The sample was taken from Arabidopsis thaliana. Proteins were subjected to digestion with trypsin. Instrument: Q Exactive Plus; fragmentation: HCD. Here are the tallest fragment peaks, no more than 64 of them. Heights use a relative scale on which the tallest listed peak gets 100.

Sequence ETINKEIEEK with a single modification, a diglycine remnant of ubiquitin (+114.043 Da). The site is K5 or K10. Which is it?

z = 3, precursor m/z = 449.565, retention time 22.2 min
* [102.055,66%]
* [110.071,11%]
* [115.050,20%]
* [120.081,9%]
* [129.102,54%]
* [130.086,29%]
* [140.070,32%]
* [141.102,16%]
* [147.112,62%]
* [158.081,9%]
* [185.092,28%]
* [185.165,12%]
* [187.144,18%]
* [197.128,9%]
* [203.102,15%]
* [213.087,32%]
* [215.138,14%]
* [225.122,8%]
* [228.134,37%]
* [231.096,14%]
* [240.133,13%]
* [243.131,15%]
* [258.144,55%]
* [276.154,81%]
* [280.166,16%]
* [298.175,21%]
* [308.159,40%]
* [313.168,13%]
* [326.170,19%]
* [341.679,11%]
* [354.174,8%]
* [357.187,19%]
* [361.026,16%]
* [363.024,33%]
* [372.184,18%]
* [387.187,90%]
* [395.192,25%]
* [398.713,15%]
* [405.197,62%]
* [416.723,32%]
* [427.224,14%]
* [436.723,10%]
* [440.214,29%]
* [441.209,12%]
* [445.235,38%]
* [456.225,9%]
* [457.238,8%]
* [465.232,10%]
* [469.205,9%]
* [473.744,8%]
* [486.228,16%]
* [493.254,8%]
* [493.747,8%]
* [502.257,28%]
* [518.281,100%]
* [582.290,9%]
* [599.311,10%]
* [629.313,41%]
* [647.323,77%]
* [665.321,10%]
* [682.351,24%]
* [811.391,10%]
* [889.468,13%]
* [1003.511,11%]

The modification is assigned to K5: ETINK[GG]EIEEK. Placement on K5 fits y2 at 276.154, y4 at 518.281 and y5 at 647.323; placement on K10 does not.

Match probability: 99%
Marked peaks:
- 518.281: y4
- 387.187: y3-H2O
- 276.154: y2
- 647.323: y5
- 102.055: a1
- 147.112: y1
- 405.197: y3
- 258.144: y2-H2O
- 129.102: y1-H2O
- 629.313: y5-H2O
- 445.235: y6^2
- 228.134: internal-IN
- 213.087: b2-H2O
- 130.086: y1-NH3
- 440.214: b4-H2O
- 502.257: y7^2
- 682.351: b5-H2O
- 326.170: b3-H2O
- 357.187: internal-NK[GG]
- 187.144: internal-TI-CO
- 372.184: internal-K[GG]E
- 486.228: internal-NK[GG]E
- 203.102: y3^2
- 243.131: internal-EI
- 215.138: internal-TI
- 231.096: b2
- 889.468: y6
- 341.679: b5-H2O^2
- 1003.511: y7
- 436.723: y6-NH3^2
- 599.311: internal-INK[GG]E
- 811.391: b6-H2O
- 197.128: internal-TI-H2O
- 493.254: y7-H2O^2
- 225.122: internal-EI-H2O
- 493.747: y7-NH3^2
- 354.174: internal-K[GG]E-H2O